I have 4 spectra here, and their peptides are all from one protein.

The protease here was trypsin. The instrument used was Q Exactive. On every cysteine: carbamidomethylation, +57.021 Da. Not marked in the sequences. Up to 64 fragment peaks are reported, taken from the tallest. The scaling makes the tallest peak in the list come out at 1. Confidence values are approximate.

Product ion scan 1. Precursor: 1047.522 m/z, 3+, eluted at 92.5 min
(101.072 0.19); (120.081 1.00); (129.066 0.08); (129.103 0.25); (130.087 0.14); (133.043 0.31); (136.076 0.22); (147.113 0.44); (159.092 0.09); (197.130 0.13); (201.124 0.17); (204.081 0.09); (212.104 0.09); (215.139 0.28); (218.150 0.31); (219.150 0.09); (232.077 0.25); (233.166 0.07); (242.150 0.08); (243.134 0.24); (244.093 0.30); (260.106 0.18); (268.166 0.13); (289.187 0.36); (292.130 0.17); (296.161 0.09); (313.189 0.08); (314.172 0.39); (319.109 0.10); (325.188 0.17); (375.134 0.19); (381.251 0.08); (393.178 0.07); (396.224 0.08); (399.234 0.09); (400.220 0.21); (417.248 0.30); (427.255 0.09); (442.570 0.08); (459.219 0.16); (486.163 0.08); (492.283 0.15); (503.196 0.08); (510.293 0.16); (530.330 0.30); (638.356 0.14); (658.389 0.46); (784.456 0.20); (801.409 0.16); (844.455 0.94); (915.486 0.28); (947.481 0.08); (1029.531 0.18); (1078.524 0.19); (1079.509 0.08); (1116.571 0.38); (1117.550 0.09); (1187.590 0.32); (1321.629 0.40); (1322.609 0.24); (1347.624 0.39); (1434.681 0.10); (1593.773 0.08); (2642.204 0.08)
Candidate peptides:
1. ELALTQYQMGADIIFVCASNAGEGALQAAK - secure
Assignments:
imm Q: 101.072
imm F: 120.081
int(GA): 129.066
y1-H2O: 129.103
y1-NH3: 130.087
imm C(cam): 133.043
imm Y: 136.076
y1: 147.113
y2-NH3: 201.124
int(CA-CO): 204.081
a2: 215.139
y2: 218.150
int(CA): 232.077
int(LQ): 242.150
b2: 243.134
int(GAD): 244.093
int(QM): 260.106
y3: 289.187
int(QY): 292.130
b3-H2O: 296.161
int(ALQ): 313.189
b3: 314.172
int(CAS): 319.109
int(MGAD): 375.134
int(TQY): 393.178
y4-H2O: 399.234
y4-NH3: 400.220
y4: 417.248
b4: 427.255
b5-H2O: 510.293
y5: 530.330
b6-H2O: 638.356
y7: 658.389
b7-H2O: 801.409
y9: 844.455
y10: 915.486
b8: 947.481
y11: 1029.531
b9: 1078.524
y12: 1116.571
b10-H2O: 1117.550
y13: 1187.590
y14: 1347.624
b13: 1434.681
y16: 1593.773

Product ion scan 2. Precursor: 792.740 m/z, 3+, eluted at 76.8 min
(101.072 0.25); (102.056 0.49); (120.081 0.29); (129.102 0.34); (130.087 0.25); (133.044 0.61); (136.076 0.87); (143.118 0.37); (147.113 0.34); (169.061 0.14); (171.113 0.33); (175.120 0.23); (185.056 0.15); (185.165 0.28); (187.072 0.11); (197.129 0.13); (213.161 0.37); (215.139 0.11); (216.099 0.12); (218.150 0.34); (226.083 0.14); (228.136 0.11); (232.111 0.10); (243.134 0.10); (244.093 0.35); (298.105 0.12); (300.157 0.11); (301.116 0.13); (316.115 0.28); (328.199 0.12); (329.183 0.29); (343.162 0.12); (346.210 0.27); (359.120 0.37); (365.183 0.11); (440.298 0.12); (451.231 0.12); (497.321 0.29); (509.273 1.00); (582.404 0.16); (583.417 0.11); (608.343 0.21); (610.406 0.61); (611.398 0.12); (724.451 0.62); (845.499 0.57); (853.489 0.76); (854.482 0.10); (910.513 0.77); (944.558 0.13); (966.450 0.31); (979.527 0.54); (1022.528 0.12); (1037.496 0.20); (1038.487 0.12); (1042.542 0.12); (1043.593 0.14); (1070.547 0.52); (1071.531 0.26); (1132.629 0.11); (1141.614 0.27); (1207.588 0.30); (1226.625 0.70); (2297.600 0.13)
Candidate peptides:
1. RVALGINEGCVGLADNEVYQAK - secure
Assignments:
imm Q: 101.072
imm E: 102.056
b2-NH3++: 120.081
y1-H2O: 129.102
y1-NH3: 130.087
imm C(cam): 133.044
imm Y: 136.076
int(VA-CO): 143.118
y1: 147.113
int(EG-H2O): 169.061
int(VA): 171.113
int(EG): 187.072
int(NE-CO): 216.099
y2: 218.150
int(NE-H2O): 226.083
int(IN): 228.136
int(NE): 244.093
int(LAD): 300.157
int(NEG): 301.116
y3-H2O: 328.199
y3-NH3: 329.183
int(NEV): 343.162
y3: 346.210
int(DNE): 359.120
b4: 440.298
b5: 497.321
y4: 509.273
y5: 608.343
b6: 610.406
b7: 724.451
b8: 853.489
b9: 910.513
y8: 966.450
y9: 1037.496
b10: 1070.547
b20-NH3++: 1071.531
y11: 1207.588
b12: 1226.625

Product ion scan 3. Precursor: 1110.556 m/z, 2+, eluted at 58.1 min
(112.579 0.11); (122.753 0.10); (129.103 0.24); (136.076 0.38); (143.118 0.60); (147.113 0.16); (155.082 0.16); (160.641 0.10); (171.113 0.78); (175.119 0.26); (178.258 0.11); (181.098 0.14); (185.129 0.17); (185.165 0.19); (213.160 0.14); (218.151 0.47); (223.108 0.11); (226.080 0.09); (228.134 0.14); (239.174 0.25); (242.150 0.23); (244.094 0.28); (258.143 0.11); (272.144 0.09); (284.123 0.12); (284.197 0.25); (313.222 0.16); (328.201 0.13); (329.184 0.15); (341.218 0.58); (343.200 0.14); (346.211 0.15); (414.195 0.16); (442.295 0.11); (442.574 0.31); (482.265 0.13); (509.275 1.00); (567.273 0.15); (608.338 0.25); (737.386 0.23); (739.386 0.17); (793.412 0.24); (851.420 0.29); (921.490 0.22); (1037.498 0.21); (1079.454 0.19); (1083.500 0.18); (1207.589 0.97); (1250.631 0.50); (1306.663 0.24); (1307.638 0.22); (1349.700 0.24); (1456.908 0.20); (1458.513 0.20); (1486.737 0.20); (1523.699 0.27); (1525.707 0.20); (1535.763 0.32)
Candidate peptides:
1. VALGINEGCVGLADNEVYQAK - secure
Assignments:
y1-H2O: 129.103
imm Y: 136.076
a2: 143.118
y1: 147.113
b2: 171.113
int(AL): 185.129
y2: 218.151
int(NE-H2O): 226.080
int(IN): 228.134
int(ALG): 242.150
int(NE): 244.094
b3: 284.197
a4: 313.222
y3-NH3: 329.184
b4: 341.218
y3: 346.211
int(GINE): 414.195
y4: 509.275
y10-NH3++: 567.273
y5: 608.338
y6: 737.386
y7: 851.420
y9: 1037.498
y11: 1207.589
y12: 1306.663
y14: 1523.699

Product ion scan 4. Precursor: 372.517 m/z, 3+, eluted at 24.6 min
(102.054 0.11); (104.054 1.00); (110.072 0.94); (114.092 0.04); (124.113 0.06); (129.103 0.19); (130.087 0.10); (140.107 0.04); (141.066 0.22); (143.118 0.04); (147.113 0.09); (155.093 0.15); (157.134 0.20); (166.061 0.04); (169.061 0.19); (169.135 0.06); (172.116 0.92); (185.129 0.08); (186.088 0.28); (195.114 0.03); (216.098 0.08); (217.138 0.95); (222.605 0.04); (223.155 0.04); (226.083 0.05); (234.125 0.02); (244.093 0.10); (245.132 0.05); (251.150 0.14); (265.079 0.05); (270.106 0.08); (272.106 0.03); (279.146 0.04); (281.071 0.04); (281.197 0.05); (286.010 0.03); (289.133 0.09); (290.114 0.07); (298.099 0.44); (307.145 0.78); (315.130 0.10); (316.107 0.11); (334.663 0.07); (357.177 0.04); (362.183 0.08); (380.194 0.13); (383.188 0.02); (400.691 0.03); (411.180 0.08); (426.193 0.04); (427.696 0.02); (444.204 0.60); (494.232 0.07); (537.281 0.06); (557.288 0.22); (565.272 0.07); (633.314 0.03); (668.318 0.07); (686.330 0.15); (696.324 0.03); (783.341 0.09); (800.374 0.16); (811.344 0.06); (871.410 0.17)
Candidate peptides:
1. MIANELHCK - secure
Assignments:
imm M: 104.054
imm H: 110.072
y1-H2O: 129.103
y1-NH3: 130.087
y1: 147.113
int(IA-CO): 157.134
int(IA): 185.129
int(AN): 186.088
int(NE-CO): 216.098
a2: 217.138
y3++: 222.605
int(LH-CO): 223.155
int(NE-H2O): 226.083
int(NE): 244.093
b2: 245.132
int(LH): 251.150
y4++: 279.146
y2-H2O: 289.133
y2-NH3: 290.114
int(HC): 298.099
y2: 307.145
int(ANE): 315.130
y5-H2O++: 334.663
int(NEL): 357.177
int(ELH-H2O): 362.183
int(ELH): 380.194
y6++: 400.691
int(LHC): 411.180
y3-H2O: 426.193
y7-NH3++: 427.696
y3: 444.204
y4: 557.288
y5-H2O: 668.318
y5: 686.330
y6-NH3: 783.341
y6: 800.374
y7: 871.410

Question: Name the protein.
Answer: ABC transporter substrate-binding protein PnrA-like domain-containing protein (HMPREF9195_01189, A0AA87NRV4, Treponema medium).

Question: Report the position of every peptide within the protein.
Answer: MIANELHCK (56-64), ELALTQYQMGADIIFVCASNAGEGALQAAK (209-238), RVALGINEGCVGLADNEVYQAK (295-316), VALGINEGCVGLADNEVYQAK (296-316).

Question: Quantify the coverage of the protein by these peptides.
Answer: 61 of the 359 residues, or 17%.